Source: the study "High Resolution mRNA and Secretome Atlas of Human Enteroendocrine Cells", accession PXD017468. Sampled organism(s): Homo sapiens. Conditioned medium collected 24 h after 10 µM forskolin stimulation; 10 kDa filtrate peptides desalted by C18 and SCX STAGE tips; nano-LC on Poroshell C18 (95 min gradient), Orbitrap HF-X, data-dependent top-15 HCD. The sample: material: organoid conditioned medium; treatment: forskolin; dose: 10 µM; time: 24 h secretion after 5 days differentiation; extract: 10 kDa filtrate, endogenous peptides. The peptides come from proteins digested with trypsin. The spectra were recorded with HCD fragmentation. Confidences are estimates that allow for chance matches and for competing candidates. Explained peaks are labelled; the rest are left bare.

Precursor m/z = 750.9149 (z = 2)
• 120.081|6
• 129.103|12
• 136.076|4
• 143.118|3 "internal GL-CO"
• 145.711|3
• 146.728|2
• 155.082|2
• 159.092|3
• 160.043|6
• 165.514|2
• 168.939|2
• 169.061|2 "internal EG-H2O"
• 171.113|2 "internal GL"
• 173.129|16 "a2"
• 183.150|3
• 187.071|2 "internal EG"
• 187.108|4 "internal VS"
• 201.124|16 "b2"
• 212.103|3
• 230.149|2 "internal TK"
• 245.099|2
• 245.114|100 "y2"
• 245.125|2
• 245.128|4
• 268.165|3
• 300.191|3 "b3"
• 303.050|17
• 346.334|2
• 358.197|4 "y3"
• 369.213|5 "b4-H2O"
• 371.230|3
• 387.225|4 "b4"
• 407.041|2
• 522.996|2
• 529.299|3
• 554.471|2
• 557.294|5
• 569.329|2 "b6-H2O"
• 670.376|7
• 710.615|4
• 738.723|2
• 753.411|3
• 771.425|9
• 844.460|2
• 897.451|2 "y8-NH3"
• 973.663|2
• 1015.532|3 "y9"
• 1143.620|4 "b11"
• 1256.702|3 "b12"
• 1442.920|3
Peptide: SLVSVTKEGLELPE
Confidence: 80%